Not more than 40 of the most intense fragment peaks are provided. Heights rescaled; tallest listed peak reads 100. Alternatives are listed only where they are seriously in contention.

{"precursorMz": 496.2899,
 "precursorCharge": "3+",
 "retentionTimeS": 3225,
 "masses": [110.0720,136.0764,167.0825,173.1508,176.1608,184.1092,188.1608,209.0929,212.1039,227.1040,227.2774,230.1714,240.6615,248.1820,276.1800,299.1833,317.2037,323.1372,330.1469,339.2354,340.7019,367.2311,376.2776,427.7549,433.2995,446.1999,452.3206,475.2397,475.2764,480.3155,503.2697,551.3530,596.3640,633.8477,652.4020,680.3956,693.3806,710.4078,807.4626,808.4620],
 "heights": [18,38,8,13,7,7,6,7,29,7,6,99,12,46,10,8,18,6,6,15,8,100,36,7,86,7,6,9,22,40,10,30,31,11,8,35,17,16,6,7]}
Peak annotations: imm. H (110.0720); imm. Y (136.0764); PN-CO internal (184.1092); EP-H2O internal (209.0929); PN internal (212.1039); EP internal (227.1040); tag ion (230.1714); b2(2+) (240.6615); b3(2+) (276.1800); a1 (339.2354); b4(2+) (340.7019); b1 (367.2311); y1 (376.2776); y2 (433.2995); a2 (452.3206); b2 (480.3155); b3 (551.3530); y3 (596.3640); a4 (652.4020); b4 (680.3956); y4-NH3 (693.3806); y4 (710.4078); y5 (807.4626)
Best candidate: [+229.1629]-HIAEPNYGK[+229.1629] (prob. 0.99)
Chemical formula: C62[13C]8H109N15[15N]2O18
Error: +8.9 ppm
Matched intensity: 77%
From protein: Ribonucleoside-diphosphate reductase large subunit (RRM1, P23921)
Position in protein: 711-719
Protein's organism: Homo sapiens
Neutral mass: 1485.848 Da
Cleavage: one end was not made by the enzyme
Order not shown by the fragments: none

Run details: The sample analysed here came from Homo sapiens. Sample details: strain: SK-MEL-28; material: melanoma cells. Protein digestion was performed with trypsin. Fragmentation: HCD; instrument: Orbitrap Exploris 480.